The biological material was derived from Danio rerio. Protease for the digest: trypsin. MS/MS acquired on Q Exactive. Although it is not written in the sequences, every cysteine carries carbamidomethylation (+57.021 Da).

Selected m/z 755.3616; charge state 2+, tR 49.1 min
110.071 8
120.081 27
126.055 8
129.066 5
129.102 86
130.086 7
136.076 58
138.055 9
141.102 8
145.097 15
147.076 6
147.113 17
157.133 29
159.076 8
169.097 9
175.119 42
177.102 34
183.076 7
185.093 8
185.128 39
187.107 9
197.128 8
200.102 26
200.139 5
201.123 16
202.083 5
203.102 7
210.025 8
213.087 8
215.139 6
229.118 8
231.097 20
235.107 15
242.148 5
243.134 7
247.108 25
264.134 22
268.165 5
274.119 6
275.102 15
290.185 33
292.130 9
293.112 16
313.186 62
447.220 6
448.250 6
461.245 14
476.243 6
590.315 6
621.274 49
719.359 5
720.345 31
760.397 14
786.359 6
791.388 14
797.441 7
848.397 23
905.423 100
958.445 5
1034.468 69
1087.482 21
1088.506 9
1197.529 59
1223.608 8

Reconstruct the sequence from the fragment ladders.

With m/z 755.3616 and charge 2+, the precursor has a neutral mass of 1508.709 Da.

y ions, from the C-terminus, starting at water plus a proton (19.018):
y1 175.119: +156.101 = R
y ion 461.245: +286.126 = an unassigned stretch
y ion 621.274: +160.029 = C(+57.02)
y ion 720.345: +99.071 = V
y ion 791.388: +71.043 = A
y ion 848.397: +57.009 = G
y ion 905.423: +57.026 = G
y ion 1034.468: +129.045 = E
y ion 1197.529: +163.061 = Y
Step from the last y ion to MH+: 312.19 = maybe R + R

Starting from a proton (1.007), the b series reads from the N-terminus:
b2 185.128: +184.121 = a gap that may be A + L/I (this step gives no order)
b3 313.186: +128.058 = Q

The steps fix [184.121]QYEGGAVC[286.126]R, where a mass stands for residues that they leave open.

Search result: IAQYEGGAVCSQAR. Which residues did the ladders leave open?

184.121: IA, 184.121 by calculation
286.126: SQA, 286.128 by calculation
The peptide's calculated mass is 1508.704 Da.

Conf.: very high
Assignments: 175.119 y(1) +R | 461.245 y(4) +SQA | 621.274 y(5) +C | 720.345 y(6) +V | 791.388 y(7) +A | 848.397 y(8) +G | 905.423 y(9) +G | 1034.468 y(10) +E | 1197.529 y(11) +Y | 185.128 b(2) +IA | 313.186 b(3) +Q | 157.133 a(2) | 129.066 int(GA) | 200.102 int(AQ) | 264.134 int(QY-CO) | 275.102 int(YE-H2O) | 292.130 int(QY) | 293.112 int(YE) | 136.076 immonium Y